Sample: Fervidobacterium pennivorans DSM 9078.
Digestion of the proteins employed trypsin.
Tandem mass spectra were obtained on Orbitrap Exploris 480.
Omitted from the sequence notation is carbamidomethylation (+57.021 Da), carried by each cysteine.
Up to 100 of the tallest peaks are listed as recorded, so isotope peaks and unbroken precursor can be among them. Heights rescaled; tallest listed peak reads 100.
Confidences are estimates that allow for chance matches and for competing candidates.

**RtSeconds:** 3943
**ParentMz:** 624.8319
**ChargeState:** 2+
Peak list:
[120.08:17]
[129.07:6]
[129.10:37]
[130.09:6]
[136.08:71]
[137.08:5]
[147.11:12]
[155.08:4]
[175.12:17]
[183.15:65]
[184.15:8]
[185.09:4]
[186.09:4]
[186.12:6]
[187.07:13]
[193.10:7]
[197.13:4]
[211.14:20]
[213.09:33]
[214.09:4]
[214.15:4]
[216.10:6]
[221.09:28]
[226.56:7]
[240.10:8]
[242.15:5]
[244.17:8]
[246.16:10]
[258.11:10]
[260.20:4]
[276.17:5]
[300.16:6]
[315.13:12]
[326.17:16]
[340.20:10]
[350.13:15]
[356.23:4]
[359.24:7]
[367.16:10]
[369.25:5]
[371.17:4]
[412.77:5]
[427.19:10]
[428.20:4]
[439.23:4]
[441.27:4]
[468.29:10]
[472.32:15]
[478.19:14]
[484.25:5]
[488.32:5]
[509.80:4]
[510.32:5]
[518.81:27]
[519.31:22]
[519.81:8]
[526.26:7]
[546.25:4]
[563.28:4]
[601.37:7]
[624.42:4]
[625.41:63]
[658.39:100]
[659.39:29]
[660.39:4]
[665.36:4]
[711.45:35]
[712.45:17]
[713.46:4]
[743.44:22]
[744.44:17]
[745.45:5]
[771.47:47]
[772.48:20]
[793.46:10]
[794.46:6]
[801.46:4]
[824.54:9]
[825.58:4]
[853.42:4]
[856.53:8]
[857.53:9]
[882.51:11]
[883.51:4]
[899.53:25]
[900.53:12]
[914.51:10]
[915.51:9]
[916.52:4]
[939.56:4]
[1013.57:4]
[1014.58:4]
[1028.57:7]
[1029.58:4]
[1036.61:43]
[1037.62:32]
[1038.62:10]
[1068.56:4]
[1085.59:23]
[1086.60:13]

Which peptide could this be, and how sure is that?
YGEQIGELIAR
Assignment confidence: 0.99

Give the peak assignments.
136.08	Y immonium
137.08	Y immonium isotope
175.12	y1
193.10	a2
221.09	b2
246.16	y2
300.16	int(IGE)
315.13	int(GEQ)
350.13	b3
359.24	y3
441.27	y8-H2O++
472.32	y4
478.19	b4
601.37	y5
658.39	y6
659.39	y6 isotope
660.39	y6 2nd isotope
771.47	y7
772.48	y7 isotope
882.51	y8-NH3
883.51	y8-NH3 isotope
899.53	y8
900.53	y8 isotope
1028.57	y9
1029.58	y9 isotope
1068.56	y10-NH3
1085.59	y10
1086.60	y10 isotope

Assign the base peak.
It is y6 at m/z 658.39: the last 6 residues (GELIAR), charge 1+.

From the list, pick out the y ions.
y1, y2, y3, y4, y5, y6, y7, y8, y9 and y10.

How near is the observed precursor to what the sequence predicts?
Taking 624.8328 as the calculated m/z, the error equals -1.4 ppm.

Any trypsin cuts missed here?
No site was missed.